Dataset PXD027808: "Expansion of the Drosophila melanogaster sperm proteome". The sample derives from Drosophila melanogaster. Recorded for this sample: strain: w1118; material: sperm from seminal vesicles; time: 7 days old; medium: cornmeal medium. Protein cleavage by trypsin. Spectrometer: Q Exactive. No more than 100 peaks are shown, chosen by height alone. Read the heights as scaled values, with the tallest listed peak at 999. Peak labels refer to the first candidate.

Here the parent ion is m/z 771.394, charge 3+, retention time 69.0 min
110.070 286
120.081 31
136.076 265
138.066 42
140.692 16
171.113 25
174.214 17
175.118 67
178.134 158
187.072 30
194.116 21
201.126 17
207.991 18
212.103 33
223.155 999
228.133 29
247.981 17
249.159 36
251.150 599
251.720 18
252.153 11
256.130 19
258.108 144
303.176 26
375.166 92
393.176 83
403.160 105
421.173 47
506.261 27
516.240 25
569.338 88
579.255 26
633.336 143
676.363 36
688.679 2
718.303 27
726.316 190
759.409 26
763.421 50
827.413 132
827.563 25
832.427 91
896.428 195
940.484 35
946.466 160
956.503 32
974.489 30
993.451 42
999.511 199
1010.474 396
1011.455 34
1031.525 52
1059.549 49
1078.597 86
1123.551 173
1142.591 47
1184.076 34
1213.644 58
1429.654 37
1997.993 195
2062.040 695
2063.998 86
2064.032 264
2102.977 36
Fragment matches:
mz,ion
223.155,a2
2062.040,y19
251.150,b2
110.070,Imm-H
999.511,y19-CH4SO^2+
633.336,y5
827.413,y7
569.338,y5-CH4SO
1078.597,y10-CH4SO
175.118,y1
1213.644,y11
1031.525,y19^2+
763.421,y7-CH4SO
1142.591,y10
940.484,y8
120.081,Imm-F
974.489,y18-NH3^2+
171.113,int. LG
252.153,b2 isotope
Rank 1: HIPSSETFSLATTLGHPM(ox)TIR (very likely, 90%)
Modifications: oxidation on M18
Molecular formula: C101H162N28O32S
Monoisotopic mass: 2311.1631 Da
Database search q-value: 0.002
From protein: Dynein, axonemal, heavy chain 3, isoform D (Dnah3, Q9VZ77)
Protein positions: 3282-3302
Another precursor seems to contribute: EGAYINGLFM(ox)EGAR/2 at m/z 772.36, with b2 187.072, b3 258.108, y3 303.176, b4 421.173, y5 579.255, y8 896.428, y9 1010.474, y10 1123.551